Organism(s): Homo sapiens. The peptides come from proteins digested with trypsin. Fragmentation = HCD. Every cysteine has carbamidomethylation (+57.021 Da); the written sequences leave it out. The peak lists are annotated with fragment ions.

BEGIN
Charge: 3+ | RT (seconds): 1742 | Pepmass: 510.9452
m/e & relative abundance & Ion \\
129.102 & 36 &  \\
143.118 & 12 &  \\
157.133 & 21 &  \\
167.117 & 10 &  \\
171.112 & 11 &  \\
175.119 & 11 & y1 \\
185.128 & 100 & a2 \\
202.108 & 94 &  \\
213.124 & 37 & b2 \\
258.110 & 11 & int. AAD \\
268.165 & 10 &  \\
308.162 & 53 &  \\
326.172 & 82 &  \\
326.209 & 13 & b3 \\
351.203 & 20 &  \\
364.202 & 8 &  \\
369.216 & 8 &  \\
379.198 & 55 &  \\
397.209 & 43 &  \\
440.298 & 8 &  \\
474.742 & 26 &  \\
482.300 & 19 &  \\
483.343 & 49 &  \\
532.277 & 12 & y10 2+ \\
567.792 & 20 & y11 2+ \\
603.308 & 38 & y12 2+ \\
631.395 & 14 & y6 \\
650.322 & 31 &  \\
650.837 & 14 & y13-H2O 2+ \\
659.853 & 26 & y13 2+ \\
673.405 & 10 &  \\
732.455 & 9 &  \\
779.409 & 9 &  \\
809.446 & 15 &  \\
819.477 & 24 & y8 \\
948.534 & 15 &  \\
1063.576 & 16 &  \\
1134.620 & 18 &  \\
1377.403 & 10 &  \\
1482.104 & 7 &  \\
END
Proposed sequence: [Acetyl]-GILAADESTGSIAKR, 90%
Mods: acetylation on the N-terminus | Calculated monoisotopic mass: 1529.8049 Da | Precursor mass error: +5.8 ppm | Intensity explained: 31% | Protein match: Fructose-bisphosphate aldolase A (ALDOA, P04075) | Location: 29-43 | Stretches of unproven order: G1-I2, D6-E7, S8-T9, G10-K14